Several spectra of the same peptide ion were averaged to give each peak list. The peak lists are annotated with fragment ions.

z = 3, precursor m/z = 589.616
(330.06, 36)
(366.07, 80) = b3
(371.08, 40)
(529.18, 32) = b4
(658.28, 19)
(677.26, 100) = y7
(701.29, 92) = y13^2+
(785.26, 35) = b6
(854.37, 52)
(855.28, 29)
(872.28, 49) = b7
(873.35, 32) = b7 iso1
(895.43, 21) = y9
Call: DLHYQQSFASGGTEVK
Certainty: probable, 90%
Modified residues: none
Monoisotopic mass: 1765.8271 Da
Share of listed intensity explained: 72%
Stretches of unproven order: D1-H3, F8-A9, S10-K16

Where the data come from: The biological source of the sample is Zea mays. Fragment ions were generated by HCD. Expect fragment mass errors of up to 0.5 m/z.